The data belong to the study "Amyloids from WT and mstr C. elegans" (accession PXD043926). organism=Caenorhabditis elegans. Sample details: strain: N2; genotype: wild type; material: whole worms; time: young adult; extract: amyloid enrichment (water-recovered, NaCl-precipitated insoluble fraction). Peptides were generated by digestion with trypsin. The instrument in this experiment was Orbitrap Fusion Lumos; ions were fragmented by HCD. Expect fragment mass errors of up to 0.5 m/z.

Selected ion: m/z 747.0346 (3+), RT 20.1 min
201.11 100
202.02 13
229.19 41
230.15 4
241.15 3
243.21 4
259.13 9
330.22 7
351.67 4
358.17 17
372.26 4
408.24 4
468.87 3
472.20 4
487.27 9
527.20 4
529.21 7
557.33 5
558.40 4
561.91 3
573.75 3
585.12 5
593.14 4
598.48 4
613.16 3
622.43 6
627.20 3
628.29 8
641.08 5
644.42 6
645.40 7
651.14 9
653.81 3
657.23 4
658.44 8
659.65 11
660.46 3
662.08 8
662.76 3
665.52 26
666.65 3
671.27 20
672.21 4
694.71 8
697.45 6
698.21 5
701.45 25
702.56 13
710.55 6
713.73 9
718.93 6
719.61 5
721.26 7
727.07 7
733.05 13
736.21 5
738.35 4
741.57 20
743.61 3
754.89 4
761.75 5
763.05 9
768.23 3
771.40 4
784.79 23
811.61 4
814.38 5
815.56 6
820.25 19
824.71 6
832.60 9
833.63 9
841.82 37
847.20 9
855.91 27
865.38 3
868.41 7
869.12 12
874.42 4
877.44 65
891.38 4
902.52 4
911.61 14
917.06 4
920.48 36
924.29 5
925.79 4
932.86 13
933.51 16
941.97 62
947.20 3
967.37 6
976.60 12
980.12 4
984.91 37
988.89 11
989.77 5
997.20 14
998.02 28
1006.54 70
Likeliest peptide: DLEEANMNHENQLGGLRK(carb)K (confidence 45%); else DLEEANMNHENQLGGLRKK(carb) (confidence 35%)
Positional isomers that this scan does not fully resolve.
Observed mass: 2238.082 Da
Peaks accounted for (first sequence):
y5	644.42
y6	701.45
y13^2	784.79
y14^2	841.82
y15^2	877.44
y16^2	941.97
y16^3	628.29
y17^3	671.27
b2	229.19
b3	358.17
b4	487.27
b12^2	713.73
y14-H2O^2	832.60
y17-H2O^2	997.20
a2	201.11
a3	330.22
y6+i	702.56